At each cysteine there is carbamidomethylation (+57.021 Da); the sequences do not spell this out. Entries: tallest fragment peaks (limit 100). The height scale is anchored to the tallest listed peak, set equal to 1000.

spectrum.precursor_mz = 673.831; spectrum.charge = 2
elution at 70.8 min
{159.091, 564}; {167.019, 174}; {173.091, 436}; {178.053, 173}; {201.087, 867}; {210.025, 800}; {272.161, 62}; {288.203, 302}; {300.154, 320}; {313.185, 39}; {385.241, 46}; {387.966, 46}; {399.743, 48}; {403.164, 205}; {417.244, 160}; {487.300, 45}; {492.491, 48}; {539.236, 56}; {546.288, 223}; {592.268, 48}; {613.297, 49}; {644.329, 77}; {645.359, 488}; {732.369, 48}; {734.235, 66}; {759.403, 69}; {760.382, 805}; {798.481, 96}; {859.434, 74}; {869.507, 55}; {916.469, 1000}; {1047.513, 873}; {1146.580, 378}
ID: AEVMK(+27.99)DVEELR - 0.90
Mods: formylation on K5 | Monoisotopic mass: 1345.6548 Da | Intensity explained: 70% | Cleavages seen: 8 of 10 | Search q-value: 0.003
Annotation:
173.091: a2
201.087: b2
272.161: a3
288.203: y2
300.154: b3
403.164: int(MK(+27.99)D)
417.244: y3
546.288: y4
645.359: y5
760.382: y6
916.469: y7
1047.513: y8
1146.580: y9

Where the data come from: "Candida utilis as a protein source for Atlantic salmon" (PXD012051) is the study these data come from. Taxon: Salmo salar. Sample conditions: material: blood plasma. enzyme=trypsin. Instrument used: Q Exactive.